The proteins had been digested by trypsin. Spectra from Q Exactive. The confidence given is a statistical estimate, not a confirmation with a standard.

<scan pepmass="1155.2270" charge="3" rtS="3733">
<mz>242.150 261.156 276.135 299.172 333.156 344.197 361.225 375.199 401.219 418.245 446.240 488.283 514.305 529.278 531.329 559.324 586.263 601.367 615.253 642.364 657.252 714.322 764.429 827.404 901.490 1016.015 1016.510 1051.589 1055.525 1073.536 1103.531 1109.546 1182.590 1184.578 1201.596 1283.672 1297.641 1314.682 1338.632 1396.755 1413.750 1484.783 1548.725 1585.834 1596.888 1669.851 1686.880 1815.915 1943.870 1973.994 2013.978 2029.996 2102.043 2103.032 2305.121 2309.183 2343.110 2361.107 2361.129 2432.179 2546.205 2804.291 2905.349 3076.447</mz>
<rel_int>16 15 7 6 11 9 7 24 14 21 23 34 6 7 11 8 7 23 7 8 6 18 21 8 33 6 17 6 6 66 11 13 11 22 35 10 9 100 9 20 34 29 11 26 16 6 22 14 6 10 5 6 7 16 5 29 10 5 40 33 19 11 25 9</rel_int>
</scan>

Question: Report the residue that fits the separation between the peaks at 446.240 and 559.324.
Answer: A gap of 113.084 fits leucine or isoleucine (L/I), residue mass 113.084.

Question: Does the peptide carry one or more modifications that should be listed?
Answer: Negative.

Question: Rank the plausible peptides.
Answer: IGAFGLTEENAGSDAGGTETTAVLQGDHYILNGGK (99%)

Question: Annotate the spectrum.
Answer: {"261.16": "y3", "375.20": "y4", "488.28": "y5", "601.37": "y6", "764.43": "y7", "901.49": "y8", "1016.51": "y9", "1073.54": "y10", "1201.60": "y11", "1314.68": "y12", "1413.75": "y13", "1484.78": "y14", "1585.83": "y15", "1686.88": "y16", "1815.92": "y17", "1973.99": "y19", "1016.02": "y20(2+)", "2102.04": "y21", "2361.13": "y24", "2432.18": "y25", "2546.21": "y26", "2804.29": "y28", "2905.35": "y29", "242.15": "b3", "446.24": "b5", "559.32": "b6", "1103.53": "b11", "1055.53": "y10-18", "1184.58": "y11-17", "1669.85": "y16-17", "2013.98": "y20-17", "2343.11": "y24-18", "642.36": "b7-18", "418.25": "a5", "531.33": "a6", "276.14": "int GAF", "299.17": "int LQG", "333.16": "int GAFG", "2103.03": "y21 M+1"}
Likely also present: DAYGAHVTVITMGPPQAEAILR/2 at m/z 1155.60, with b6 615.25, b7 714.32, y10 1051.59, y12 1283.67, y13 1396.76, y15 1596.89